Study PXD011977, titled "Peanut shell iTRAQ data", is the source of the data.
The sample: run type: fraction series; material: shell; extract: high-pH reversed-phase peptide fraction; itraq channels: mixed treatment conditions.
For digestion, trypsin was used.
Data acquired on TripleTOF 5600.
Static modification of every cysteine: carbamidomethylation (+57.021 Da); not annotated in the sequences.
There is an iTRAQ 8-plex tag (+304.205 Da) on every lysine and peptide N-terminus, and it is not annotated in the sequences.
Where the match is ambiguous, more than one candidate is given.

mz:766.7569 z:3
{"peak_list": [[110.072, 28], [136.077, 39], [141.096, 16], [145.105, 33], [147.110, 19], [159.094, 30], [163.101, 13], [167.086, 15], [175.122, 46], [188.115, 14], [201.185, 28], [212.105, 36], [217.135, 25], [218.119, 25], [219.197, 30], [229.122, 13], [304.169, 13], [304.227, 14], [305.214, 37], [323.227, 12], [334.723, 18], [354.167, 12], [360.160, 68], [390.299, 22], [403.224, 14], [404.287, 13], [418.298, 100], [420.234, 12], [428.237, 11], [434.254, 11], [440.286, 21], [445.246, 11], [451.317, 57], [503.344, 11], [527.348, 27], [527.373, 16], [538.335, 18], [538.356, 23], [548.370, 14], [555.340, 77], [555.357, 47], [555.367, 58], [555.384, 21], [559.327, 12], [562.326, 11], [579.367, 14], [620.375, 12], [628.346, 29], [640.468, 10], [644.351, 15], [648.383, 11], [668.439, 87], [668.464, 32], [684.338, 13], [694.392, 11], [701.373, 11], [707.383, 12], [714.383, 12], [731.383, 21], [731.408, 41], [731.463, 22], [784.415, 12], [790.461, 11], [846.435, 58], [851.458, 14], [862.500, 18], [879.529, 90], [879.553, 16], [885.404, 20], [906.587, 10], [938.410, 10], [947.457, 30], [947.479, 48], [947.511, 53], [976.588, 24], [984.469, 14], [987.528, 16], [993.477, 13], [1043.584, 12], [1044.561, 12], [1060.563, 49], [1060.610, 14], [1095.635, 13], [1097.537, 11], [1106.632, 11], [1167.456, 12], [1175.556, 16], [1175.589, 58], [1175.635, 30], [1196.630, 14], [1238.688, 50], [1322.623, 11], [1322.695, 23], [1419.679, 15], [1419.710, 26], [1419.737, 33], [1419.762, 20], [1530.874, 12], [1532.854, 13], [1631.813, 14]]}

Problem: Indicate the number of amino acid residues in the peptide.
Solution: A total of 17 residues.

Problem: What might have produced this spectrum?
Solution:
  IHLPNPFDLTDSQILDR	almost certain

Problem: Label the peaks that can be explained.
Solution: 418.298 is b1 | 879.529 is b5 | 668.439 is b3 | 846.435 is y7 | 1175.589 is y10 | 1238.688 is b8 | 1060.563 is y9 | 947.479 is y8 | 555.357 is b2 | 175.122 is y1 | 731.408 is y6 | 305.214 is whole tag | 110.072 is imm. H | 1419.710 is y12 | 976.588 is b6 | 390.299 is a1 | 334.723 is b3²⁺ | 862.500 is b5-NH3 | 403.224 is y3 | 684.338 is internal-PNPFDL | 714.383 is y6-NH3 | 784.415 is b11²⁺ | 1106.632 is b7-NH3 | 562.326 is b7²⁺

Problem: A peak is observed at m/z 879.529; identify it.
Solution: The peak at m/z 879.529 is the ion b5, which here means the first 5 residues (IHLPN), charge 1+.

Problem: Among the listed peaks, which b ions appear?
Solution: b1, b2, b3, b5, b6, b7, b8 and b11.

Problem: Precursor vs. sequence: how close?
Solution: The theoretical m/z is 766.7514, which gives an error of +7.2 ppm.

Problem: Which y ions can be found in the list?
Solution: y1, y3, y6, y7, y8, y9, y10 and y12.